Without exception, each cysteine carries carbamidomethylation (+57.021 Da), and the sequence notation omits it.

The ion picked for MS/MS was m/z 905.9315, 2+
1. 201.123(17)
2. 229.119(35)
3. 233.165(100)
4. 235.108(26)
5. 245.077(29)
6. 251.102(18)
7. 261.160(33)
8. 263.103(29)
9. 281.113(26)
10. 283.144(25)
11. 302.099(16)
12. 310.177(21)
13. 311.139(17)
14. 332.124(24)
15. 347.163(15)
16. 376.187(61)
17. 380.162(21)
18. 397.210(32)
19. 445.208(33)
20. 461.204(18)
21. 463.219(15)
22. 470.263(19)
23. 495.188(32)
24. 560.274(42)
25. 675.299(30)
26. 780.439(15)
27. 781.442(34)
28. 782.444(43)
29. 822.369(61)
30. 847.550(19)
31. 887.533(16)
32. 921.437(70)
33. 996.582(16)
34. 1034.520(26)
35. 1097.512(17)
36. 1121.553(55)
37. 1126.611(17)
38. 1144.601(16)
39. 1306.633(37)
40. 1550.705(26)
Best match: LFDEGQSIVFDYSYK - confident
PTMs: none
Chemical formula: C85H119N17O27
Calculated mass: 1809.8461 Da
Intensity explained: 61%
Backbone bonds with an ion: 11 of 14
Measured neutral mass: 1809.848 Da
Order taken from the database: L1-F2, G5-Q6, Y14-K15
Annotated peaks:
1. 201.123(17) = int. SI
2. 229.119(35) = ?
3. 233.165(100) = a2
4. 235.108(26) = int. FD-CO
5. 245.077(29) = int. DE
6. 251.102(18) = int. YS
7. 261.160(33) = b2
8. 263.103(29) = int. FD
9. 281.113(26) = ?
10. 283.144(25) = ?
11. 302.099(16) = int. DEG
12. 310.177(21) = y2
13. 311.139(17) = ?
14. 332.124(24) = ?
15. 347.163(15) = ?
16. 376.187(61) = b3
17. 380.162(21) = ?
18. 397.210(32) = y3
19. 445.208(33) = ?
20. 461.204(18) = ?
21. 463.219(15) = ?
22. 470.263(19) = ?
23. 495.188(32) = ?
24. 560.274(42) = y4
25. 675.299(30) = y5
26. 780.439(15) = ?
27. 781.442(34) = ?
28. 782.444(43) = ?
29. 822.369(61) = y6
30. 847.550(19) = ?
31. 887.533(16) = ?
32. 921.437(70) = y7
33. 996.582(16) = ?
34. 1034.520(26) = y8
35. 1097.512(17) = ?
36. 1121.553(55) = y9
37. 1126.611(17) = ?
38. 1144.601(16) = ?
39. 1306.633(37) = y11
40. 1550.705(26) = y13

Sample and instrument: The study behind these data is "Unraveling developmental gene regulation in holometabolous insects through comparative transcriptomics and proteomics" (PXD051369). Sample origin: Bombyx mori. Sample details: material: whole animal; time: egg, freshly laid (white); stage: egg. Proteolytic enzyme: trypsin. Instrument used: Orbitrap Exploris 480. Fragmentation used: HCD.